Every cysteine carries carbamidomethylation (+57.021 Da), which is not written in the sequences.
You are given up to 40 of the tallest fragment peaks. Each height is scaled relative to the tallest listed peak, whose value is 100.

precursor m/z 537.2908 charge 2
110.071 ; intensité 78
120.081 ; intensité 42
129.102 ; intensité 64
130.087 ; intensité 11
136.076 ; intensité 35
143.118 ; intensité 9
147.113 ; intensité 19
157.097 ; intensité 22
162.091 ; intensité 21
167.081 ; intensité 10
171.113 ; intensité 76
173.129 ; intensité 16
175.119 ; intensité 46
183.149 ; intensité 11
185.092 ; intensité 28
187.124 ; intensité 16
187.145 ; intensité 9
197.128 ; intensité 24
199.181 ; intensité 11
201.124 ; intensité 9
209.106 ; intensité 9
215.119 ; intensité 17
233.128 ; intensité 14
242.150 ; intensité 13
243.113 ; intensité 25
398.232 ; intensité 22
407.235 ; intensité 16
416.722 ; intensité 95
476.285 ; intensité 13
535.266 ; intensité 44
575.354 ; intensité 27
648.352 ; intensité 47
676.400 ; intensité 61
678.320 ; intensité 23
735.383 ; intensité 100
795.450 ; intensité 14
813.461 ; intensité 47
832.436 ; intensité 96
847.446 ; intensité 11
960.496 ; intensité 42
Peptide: (ac)-FAHTVITSR, probability 60%
Explained peaks: 110.071 -> imm H; 120.081 -> imm F; 162.091 -> a1; 175.119 -> y1; 233.128 -> a2; 243.113 -> b2-H2O; 398.232 -> y7-H2O^2; 407.235 -> y7^2; 476.285 -> y4; 575.354 -> y5; 676.400 -> y6; 795.450 -> y7-H2O; 813.461 -> y7

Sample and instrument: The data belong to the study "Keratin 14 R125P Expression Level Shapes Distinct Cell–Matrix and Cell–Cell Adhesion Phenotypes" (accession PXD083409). The sample was taken from Homo sapiens. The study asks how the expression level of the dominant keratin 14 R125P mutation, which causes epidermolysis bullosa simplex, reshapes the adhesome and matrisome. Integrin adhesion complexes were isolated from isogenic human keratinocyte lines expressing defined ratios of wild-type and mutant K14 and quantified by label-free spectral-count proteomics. Conditions of this sample: material: integrin adhesion complexes from keratinocytes; time: 72 h culture; extract: DTBP-crosslinked integrin adhesion complex isolation, in-gel trypsin digestion. Cleavage enzyme: trypsin. The instrument used was Q Exactive HF.